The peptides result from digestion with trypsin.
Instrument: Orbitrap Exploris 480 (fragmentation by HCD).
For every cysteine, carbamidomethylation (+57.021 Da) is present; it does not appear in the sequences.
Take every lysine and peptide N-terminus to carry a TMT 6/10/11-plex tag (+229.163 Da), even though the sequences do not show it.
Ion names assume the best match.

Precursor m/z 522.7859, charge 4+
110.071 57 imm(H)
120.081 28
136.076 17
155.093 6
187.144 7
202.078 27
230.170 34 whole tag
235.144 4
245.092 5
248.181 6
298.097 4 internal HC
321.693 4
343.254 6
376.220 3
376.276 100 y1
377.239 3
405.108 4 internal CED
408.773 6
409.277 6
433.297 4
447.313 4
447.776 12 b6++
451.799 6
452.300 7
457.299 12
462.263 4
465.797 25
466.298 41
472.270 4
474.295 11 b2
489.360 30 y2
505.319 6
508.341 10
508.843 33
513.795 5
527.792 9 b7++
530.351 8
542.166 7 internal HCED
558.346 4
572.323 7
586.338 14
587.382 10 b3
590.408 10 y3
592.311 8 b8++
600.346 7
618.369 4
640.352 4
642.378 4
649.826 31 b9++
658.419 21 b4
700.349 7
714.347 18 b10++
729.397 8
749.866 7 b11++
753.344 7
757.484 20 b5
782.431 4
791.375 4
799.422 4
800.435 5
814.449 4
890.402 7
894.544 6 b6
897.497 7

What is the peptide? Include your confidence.
  MLIAVHCEDEATIK: firm, 98%